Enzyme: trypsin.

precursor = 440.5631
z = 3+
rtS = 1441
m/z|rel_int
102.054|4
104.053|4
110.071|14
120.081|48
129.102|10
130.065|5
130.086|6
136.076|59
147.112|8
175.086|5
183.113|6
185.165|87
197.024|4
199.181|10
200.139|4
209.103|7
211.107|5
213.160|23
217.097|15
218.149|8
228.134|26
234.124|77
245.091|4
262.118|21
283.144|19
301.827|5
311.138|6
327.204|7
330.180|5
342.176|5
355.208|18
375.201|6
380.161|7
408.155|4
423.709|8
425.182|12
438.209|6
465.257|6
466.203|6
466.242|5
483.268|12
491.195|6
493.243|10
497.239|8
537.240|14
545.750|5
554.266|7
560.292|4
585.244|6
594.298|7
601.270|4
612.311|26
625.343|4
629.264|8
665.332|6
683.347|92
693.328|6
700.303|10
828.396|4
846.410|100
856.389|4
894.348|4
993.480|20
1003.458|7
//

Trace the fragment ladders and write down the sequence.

The uncharged mass of the precursor at m/z 440.5631 (3+) is 1318.667 Da.

We read the y series from the C-terminus, starting from water plus a proton (19.018):
y1 147.112: +128.094 = K
y2 218.149: +71.037 = A
y3 355.208: +137.059 = H
y4 483.268: +128.060 = Q
y5 612.311: +129.043 = E
y6 683.347: +71.036 = A
y7 846.410: +163.063 = Y
y8 993.480: +147.070 = F
Gap between the last y ion and the whole peptide (MH+): 326.19 = residues left unassigned

b series, read from the N-terminus, starting from a proton (1.007):
b2 213.160: +212.153 = a gap that may be L/I + V (this step gives no order)
b3 327.204: +114.044 = N

Reading, N- to C-terminus: [gap 212.153]NFYAEQHAK (unresolved stretches are given as masses).

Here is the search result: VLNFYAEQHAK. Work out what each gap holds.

212.153 = VL (calculated 212.152)
Its calculated mass is 1318.667 Da, and the precursor gives 1318.667.

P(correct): 0.99
Fragment annotation:
102.054 → immonium E
110.071 → immonium H
120.081 → immonium F
129.102 → y1-18
130.086 → y1-17
136.076 → immonium Y
147.112 → y1
185.165 → a2
200.139 → y2-18
209.103 → internal-HA
213.160 → b2
218.149 → y2
228.134 → internal-LN
234.124 → internal-NF-28
262.118 → internal-NF
283.144 → internal-FY-28
311.138 → internal-FY
327.204 → b3
342.176 → y6^2
355.208 → y3
375.201 → internal-LNF
423.709 → y7^2
425.182 → internal-NFY
465.257 → y4-18
466.203 → internal-AEQH
466.242 → y4-17
483.268 → y4
497.239 → y8^2
545.750 → y9-17^2
554.266 → y9^2
594.298 → y5-18
612.311 → y5
665.332 → y6-18
683.347 → y6
828.396 → y7-18
846.410 → y7
993.480 → y8